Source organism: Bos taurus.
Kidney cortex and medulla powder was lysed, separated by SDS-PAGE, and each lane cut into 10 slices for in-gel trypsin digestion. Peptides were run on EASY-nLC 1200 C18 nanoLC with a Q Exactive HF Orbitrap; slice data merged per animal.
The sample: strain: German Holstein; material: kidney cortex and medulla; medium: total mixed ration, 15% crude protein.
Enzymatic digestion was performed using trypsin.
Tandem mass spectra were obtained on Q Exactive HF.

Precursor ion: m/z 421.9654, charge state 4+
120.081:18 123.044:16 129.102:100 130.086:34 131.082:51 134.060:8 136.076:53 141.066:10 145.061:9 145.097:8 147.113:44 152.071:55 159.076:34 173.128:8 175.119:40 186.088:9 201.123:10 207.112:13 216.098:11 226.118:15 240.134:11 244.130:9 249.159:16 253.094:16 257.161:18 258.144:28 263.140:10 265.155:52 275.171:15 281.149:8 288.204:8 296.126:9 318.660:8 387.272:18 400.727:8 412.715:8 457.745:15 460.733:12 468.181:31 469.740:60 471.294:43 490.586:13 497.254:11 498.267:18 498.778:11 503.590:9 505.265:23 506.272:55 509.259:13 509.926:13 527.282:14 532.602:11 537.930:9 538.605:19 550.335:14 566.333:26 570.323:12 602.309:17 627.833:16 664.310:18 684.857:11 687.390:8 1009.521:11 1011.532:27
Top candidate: ASGTNDKPGGP(+15.99)HYVLR (prob. 60%); or ASGTNDKP(+15.99)GGPHYVLR (prob. 15%); or ASGTNDKPGGPH(+15.99)YVLR (prob. 10%)
Too few site-determining ions to place the modification firmly.
Source protein: Delta-1-pyrroline-5-carboxylate dehydrogenase, mitochondrial (ALDH4A1, A7YWE4) | Position in protein: 525-540 | Measured neutral mass: 1683.832 Da
Assignments for the first candidate:
120.081 18 none
123.044 16 none
129.102 100 none
130.086 34 none
131.082 51 a2
134.060 8 none
136.076 53 Y immonium
141.066 10 b2-18
145.061 9 none
145.097 8 none
147.113 44 none
152.071 55 none
159.076 34 b2
173.128 8 none
175.119 40 y1
186.088 9 none
201.123 10 none
207.112 13 none
216.098 11 b3
226.118 15 none
240.134 11 none
244.130 9 none
249.159 16 none
253.094 16 none
257.161 18 none
258.144 28 none
263.140 10 none
265.155 52 none
275.171 15 none
281.149 8 none
288.204 8 y2
296.126 9 none
318.660 8 none
387.272 18 y3
400.727 8 y6^2
412.715 8 none
457.745 15 y8^2
460.733 12 none
468.181 31 none
469.740 60 none
471.294 43 none
490.586 13 y13^3
497.254 11 none
498.267 18 none
498.778 11 none
503.590 9 none
505.265 23 none
506.272 55 y9^2
509.259 13 none
509.926 13 none
527.282 14 none
532.602 11 none
537.930 9 none
538.605 19 y15^3
550.335 14 y4
566.333 26 none
570.323 12 y10^2
602.309 17 none
627.833 16 y11^2
664.310 18 none
684.857 11 y12^2
687.390 8 y5
1009.521 11 none
1011.532 27 y9